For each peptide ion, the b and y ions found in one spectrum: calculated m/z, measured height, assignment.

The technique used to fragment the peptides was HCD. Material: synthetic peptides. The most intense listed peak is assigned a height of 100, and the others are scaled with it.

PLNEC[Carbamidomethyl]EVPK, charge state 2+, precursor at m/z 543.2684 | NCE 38
```
147.113 / 20 (y1)
211.144 / 23 (b2)
244.166 / 100 (y2)
325.187 / 17 (b3)
343.234 / 10 (y3)
454.230 / 15 (b4)
472.277 / 3 (y4)
614.260 / 7 (b5)
632.307 / 5 (y5)
743.303 / 14 (b6)
761.350 / 7 (y6)
842.371 / 4 (b7)
875.393 / 27 (y7)
988.477 / 16 (y8)
```

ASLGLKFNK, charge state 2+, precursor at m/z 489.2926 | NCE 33
```
147.113 / 22 (y1)
159.076 / 21 (b2)
261.156 / 13 (y2)
272.160 / 1 (b3)
325.205 / 1 (y5++)
329.182 / 5 (b4)
353.716 / 15 (y6++)
408.224 / 30 (y3)
410.258 / 37 (y7++)
442.266 / 2 (b5)
453.774 / 40 (y8++)
536.319 / 27 (y4)
570.361 / 1 (b6)
649.403 / 13 (y5)
706.425 / 100 (y6)
717.429 / 4 (b7)
819.509 / 25 (y7)
831.472 / 5 (b8)
906.541 / 9 (y8)
```

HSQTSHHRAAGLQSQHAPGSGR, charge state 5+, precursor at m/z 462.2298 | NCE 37
```
175.119 / 5 (y1)
225.098 / 12 (b2)
232.140 / 2 (y2)
237.127 / 21 (y5++)
319.172 / 3 (y3)
341.175 / 2 (y7++)
353.157 / 3 (b3)
376.194 / 22 (y4)
390.855 / 3 (b11+++)
428.550 / 5 (b12+++)
448.720 / 2 (y9++)
454.204 / 1 (b4)
471.236 / 11 (b13+++)
473.247 / 100 (y5)
486.231 / 2 (b8++)
500.247 / 5 (b14+++)
541.237 / 3 (b5)
544.284 / 19 (y6)
557.268 / 4 (b10++)
585.779 / 18 (b11++)
633.321 / 7 (y13++)
642.321 / 18 (b12++)
678.295 / 2 (b6)
681.343 / 7 (y7)
706.351 / 13 (b13++)
749.867 / 5 (b14++)
813.896 / 3 (b15++)
```

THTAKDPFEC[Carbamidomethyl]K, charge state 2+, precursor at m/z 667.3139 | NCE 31
```
147.113 / 4 (y1)
239.114 / 100 (b2)
307.143 / 40 (y2)
340.162 / 20 (b3)
411.199 / 3 (b4)
436.186 / 4 (y3)
548.261 / 3 (y9++)
594.261 / 9 (b10++)
616.790 / 11 (y10++)
654.321 / 23 (b6)
680.307 / 97 (y5)
795.334 / 12 (y6)
923.429 / 5 (y7)
994.466 / 24 (y8)
1027.484 / 13 (b9)
1095.514 / 60 (y9)
```

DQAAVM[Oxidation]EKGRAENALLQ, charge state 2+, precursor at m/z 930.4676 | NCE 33
```
147.076 / 59 (y1)
244.093 / 88 (b2)
260.160 / 39 (y2)
315.130 / 100 (b3)
373.245 / 3 (y3)
386.167 / 73 (b4)
444.282 / 1 (y4)
485.235 / 16 (b5)
551.769 / 5 (b10++)
587.288 / 7 (b11++)
632.271 / 3 (b6)
651.809 / 2 (b12++)
688.354 / 2 (y12++)
708.830 / 12 (b13++)
737.888 / 3 (y13++)
744.349 / 20 (b14++)
773.406 / 3 (y14++)
800.891 / 15 (b15++)
808.925 / 3 (y15++)
857.433 / 8 (b16++)
872.954 / 2 (y16++)
914.505 / 1 (y8)
971.527 / 15 (y9)
1099.622 / 10 (y10)
1102.531 / 4 (b10)
1173.568 / 2 (b11)
1228.664 / 9 (y11)
1302.611 / 2 (b12)
1375.700 / 5 (y12)
1474.768 / 2 (y13)
1487.691 / 2 (b14)
```

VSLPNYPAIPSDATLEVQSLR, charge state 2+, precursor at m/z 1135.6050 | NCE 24
```
175.119 / 3 (y1)
187.108 / 1 (b2)
288.203 / 1 (y2)
300.192 / 1 (b3)
375.235 / 3 (y3)
397.245 / 1 (b4)
503.294 / 5 (y4)
511.287 / 3 (b5)
602.362 / 4 (y5)
658.346 / 3 (y12++)
674.351 / 30 (b6)
714.888 / 1 (y13++)
731.405 / 4 (y6)
771.404 / 1 (b7)
798.933 / 6 (y15++)
842.441 / 6 (b8)
844.489 / 2 (y7)
880.465 / 7 (y16++)
945.536 / 2 (y8)
955.525 / 28 (b9)
986.013 / 69 (y18++)
1016.573 / 4 (y9)
1042.555 / 12 (y19++)
1052.578 / 1 (b10)
1086.071 / 1 (y20++)
1131.600 / 1 (y10)
1139.609 / 1 (b11)
1218.632 / 1 (y11)
1254.636 / 1 (b12)
1315.685 / 100 (y12)
1325.674 / 1 (b13)
1426.721 / 1 (b14)
1428.769 / 6 (y13)
1499.806 / 3 (y14)
1539.805 / 1 (b15)
1596.859 / 50 (y15)
1668.848 / 1 (b16)
1759.922 / 2 (y16)
1767.916 / 1 (b17)
1873.965 / 1 (y17)
1895.975 / 1 (b18)
1971.018 / 1 (y18)
1983.007 / 1 (b19)
```

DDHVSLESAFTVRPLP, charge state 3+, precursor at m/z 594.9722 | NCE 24
```
116.071 / 62 (y1)
326.207 / 7 (y3)
341.716 / 6 (y6++)
368.120 / 8 (b3)
398.677 / 8 (b7++)
415.250 / 24 (y7++)
442.193 / 14 (b8++)
467.188 / 20 (b4)
477.712 / 11 (b9++)
482.309 / 21 (y4)
551.246 / 6 (b10++)
554.221 / 5 (b5)
581.377 / 64 (y5)
601.770 / 20 (b11++)
667.305 / 11 (b6)
682.425 / 100 (y6)
729.355 / 35 (b13++)
796.347 / 27 (b7)
829.493 / 65 (y7)
834.423 / 68 (b15++)
834.441 / 68 (y15++)
883.379 / 24 (b8)
954.416 / 39 (b9)
1101.485 / 8 (b10)
```

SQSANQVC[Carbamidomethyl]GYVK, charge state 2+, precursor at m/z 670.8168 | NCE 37
```
147.113 / 27 (y1)
216.098 / 100 (b2)
246.181 / 31 (y2)
303.130 / 21 (b3)
409.245 / 13 (y3)
466.266 / 44 (y4)
488.210 / 4 (b5)
616.269 / 3 (b6)
626.297 / 83 (y5)
627.301 / 9 (y11++)
725.365 / 43 (y6)
853.424 / 12 (y7)
967.467 / 26 (y8)
1038.504 / 16 (y9)
1125.536 / 40 (y10)
```

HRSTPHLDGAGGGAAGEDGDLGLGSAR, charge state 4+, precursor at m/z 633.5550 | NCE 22
```
175.119 / 6 (y1)
246.156 / 3 (y2)
252.150 / 3 (y5++)
333.188 / 7 (y3)
337.203 / 4 (y7++)
390.210 / 51 (y4)
462.560 / 10 (b15+++)
480.741 / 4 (y10++)
481.568 / 7 (b16+++)
503.294 / 14 (y5)
524.582 / 4 (b17+++)
536.768 / 7 (b10++)
560.315 / 100 (y6)
562.924 / 5 (b18+++)
565.279 / 12 (b11++)
593.789 / 6 (b12++)
620.274 / 16 (b20+++)
622.300 / 35 (b13++)
657.819 / 81 (b14++)
657.968 / 5 (b21+++)
673.399 / 17 (y7)
676.975 / 5 (b22+++)
693.337 / 73 (b15++)
721.848 / 31 (b16++)
786.367 / 37 (b26+++)
786.369 / 37 (b17++)
788.426 / 12 (y8)
843.883 / 11 (b18++)
845.448 / 19 (y9)
929.907 / 36 (b20++)
960.474 / 17 (y10)
1014.960 / 8 (b22++)
```

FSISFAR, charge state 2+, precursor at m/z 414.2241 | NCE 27
```
175.119 / 8 (y1)
235.108 / 30 (b2)
246.156 / 4 (y2)
297.174 / 3 (y5++)
348.192 / 1 (b3)
393.224 / 17 (y3)
435.224 / 1 (b4)
480.257 / 100 (y4)
593.341 / 95 (y5)
680.373 / 82 (y6)
```

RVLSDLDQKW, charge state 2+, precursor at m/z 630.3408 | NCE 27
```
205.097 / 14 (y1)
256.177 / 3 (b2)
333.192 / 28 (y2)
342.706 / 2 (b6++)
369.261 / 10 (b3)
400.219 / 6 (b7++)
456.293 / 5 (b4)
461.251 / 23 (y3)
464.248 / 1 (b8++)
528.296 / 10 (b9++)
571.320 / 37 (b5)
576.278 / 3 (y4)
684.404 / 29 (b6)
689.362 / 9 (y5)
799.431 / 100 (b7)
804.389 / 1 (y6)
891.421 / 1 (y7)
927.489 / 88 (b8)
1004.505 / 1 (y8)
1055.584 / 15 (b9)
1103.573 / 1 (y9)
```